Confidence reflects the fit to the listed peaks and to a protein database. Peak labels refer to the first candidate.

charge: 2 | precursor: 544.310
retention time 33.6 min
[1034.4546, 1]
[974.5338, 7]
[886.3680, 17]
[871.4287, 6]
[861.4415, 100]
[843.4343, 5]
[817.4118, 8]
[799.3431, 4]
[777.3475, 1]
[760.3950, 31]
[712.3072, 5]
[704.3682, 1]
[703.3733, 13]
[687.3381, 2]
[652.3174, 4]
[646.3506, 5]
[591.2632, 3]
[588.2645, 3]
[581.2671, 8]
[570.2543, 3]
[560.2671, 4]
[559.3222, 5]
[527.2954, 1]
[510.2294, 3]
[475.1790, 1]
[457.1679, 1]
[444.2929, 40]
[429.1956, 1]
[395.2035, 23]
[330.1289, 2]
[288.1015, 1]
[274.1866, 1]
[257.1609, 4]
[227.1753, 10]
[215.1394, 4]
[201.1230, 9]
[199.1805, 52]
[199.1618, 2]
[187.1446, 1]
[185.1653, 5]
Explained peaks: 274.19 = y(2); 444.29 = y(4); 559.32 = y(5); 646.35 = y(6); 703.37 = y(7); 760.40 = y(8); 861.44 = y(9); 974.53 = y(10); 227.18 = b(2); 257.16 = y(2)-NH3; 843.43 = y(9)-H2O; 199.18 = a(2); 187.14 = internal IT-CO; 215.14 = internal IT
Proposed peptide: IITGGSDGLVR - near certain
Molecular formula: C46H82N14O16; Bond coverage: 8 of 10; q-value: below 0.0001; From protein: Cilia- and flagella-associated protein 52 (LMXM_28_1110, E9AZS9); Position in protein: 437-447; Neutral mass: 1086.605 Da

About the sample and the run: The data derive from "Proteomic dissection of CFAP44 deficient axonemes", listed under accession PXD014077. Source organism: Leishmania mexicana MHOM/GT/2001/U1103. Protease for the digest: trypsin. Fragmentation was carried out by HCD, with Q Exactive as the instrument.